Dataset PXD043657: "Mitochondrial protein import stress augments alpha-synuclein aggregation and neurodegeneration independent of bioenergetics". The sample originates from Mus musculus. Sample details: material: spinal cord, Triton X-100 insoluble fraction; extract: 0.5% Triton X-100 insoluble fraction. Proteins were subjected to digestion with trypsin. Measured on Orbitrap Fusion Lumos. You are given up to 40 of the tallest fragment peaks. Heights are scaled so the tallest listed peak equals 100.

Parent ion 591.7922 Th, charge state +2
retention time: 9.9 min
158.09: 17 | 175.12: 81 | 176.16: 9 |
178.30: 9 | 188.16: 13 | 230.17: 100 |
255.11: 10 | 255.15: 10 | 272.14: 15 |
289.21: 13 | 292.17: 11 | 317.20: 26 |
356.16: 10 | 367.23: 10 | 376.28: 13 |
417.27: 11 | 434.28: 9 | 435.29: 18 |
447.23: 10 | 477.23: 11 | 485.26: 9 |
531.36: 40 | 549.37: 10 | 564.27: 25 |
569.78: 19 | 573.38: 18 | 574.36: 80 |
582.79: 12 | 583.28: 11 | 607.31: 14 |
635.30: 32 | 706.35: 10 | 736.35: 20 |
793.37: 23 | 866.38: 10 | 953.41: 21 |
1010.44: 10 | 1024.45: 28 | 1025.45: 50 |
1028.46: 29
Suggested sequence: [TMT6plex]-SC[Carbamidomethyl]SATGTNR
Chance of being right: 99%
Modifications: a TMT 6/10/11-plex tag on the N-terminus and carbamidomethylation on C2; Molecular formula: C42[13C]4H80N15[15N]O18S; Calculated monoisotopic mass: 1181.5662 Da; Explained intensity: 49%; Backbone bonds with an ion: 7 of 8; Protein: Protease 1 (P15636); Location: 420-428; Precursor neutral mass: 1181.570 Da; Residues whose order the peaks leave open: T7-N8
Interpreted peaks:
ion	m/z
y1-NH3	158.09
y1	175.12
cleaved tag	230.17
y2-NH3	272.14
a1	289.21
b1	317.20
y4	447.23
b2	477.23
b3	564.27
prec-H2O++	582.79
prec-NH3++	583.28
a4	607.31
b4	635.30
y7	706.35
b5	736.35
b6	793.37
y8	866.38